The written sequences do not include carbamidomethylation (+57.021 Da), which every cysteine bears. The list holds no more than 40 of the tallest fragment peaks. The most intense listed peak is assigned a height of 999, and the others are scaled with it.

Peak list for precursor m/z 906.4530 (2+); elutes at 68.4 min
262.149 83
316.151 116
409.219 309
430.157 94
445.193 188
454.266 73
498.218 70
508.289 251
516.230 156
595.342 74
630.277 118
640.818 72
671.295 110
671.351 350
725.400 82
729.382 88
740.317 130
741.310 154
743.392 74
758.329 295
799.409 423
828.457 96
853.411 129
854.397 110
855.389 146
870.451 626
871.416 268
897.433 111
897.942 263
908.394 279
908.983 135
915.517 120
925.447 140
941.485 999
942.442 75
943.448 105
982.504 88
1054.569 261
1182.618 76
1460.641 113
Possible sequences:
- SIDEANQLAAQYVFSR (prob. 99%)
Share of listed intensity explained: 76% | Backbone bonds with an ion: 12 of 15 | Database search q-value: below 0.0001 | Measured neutral mass: 1810.891 Da
Labelled peaks: 941.485: y8, 870.451: y7, 799.409: y6, 671.351: y5, 409.219: y3, 758.329: b7, 871.416: b8, 897.942: precursor-NH3++, 1054.569: y9, 508.289: y4, 445.193: b4, 516.230: b5, 741.310: b7-NH3, 740.317: b7-H2O, 853.411: b8-H2O, 630.277: b6, 316.151: b3, 897.433: precursor-H2O++, 854.397: b8-NH3, 430.157: int(DEAN), 262.149: y2, 1182.618: y10, 942.442: b9, 498.218: b5-H2O

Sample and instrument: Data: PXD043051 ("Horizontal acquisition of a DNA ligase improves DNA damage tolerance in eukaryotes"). The biological source of the sample is Adineta vaga. Sample details: material: whole animal soluble protein extract. Proteolysis was carried out with trypsin. For these measurements the instrument was timsTOF Pro.